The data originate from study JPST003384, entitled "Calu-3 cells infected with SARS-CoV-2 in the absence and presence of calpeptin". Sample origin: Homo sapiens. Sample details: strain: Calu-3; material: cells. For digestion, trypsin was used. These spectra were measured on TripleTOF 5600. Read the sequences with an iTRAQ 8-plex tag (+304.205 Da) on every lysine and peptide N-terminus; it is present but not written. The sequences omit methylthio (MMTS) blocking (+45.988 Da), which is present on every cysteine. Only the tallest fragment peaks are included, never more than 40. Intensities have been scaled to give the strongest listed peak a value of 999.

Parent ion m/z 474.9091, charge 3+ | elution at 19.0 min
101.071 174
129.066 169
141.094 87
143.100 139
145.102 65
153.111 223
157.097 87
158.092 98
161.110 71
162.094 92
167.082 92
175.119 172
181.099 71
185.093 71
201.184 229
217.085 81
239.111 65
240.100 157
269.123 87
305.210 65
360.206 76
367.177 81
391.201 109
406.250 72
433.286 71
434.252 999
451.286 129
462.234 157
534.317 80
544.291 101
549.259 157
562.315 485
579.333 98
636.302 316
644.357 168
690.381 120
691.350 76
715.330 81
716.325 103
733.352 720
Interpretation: EQQPSSASER (almost certain)
Mods: only the fixed ones
Elemental formula: C50[13C]7H95N18[15N]O23
Calculated mass: 1421.7053 Da
Matched intensity: 64%
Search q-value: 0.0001
Protein: Nucleoprotein TPR (TPR, P12270)
Protein positions: 2056-2065
Protein's organism: Homo sapiens
Measured neutral mass: 1421.705 Da
Interpreted peaks: {"175.119": "y1", "391.201": "y3", "462.234": "y4", "549.259": "y5", "636.302": "y6", "733.352": "y7", "367.177": "y7²⁺", "434.252": "b1", "562.315": "b2", "690.381": "b3", "158.092": "y1-NH3", "715.330": "y7-H2O", "716.325": "y7-NH3", "534.317": "a2", "157.097": "PS-CO internal", "167.082": "PS-H2O internal", "185.093": "PS internal", "217.085": "SE internal", "101.071": "imm Q"}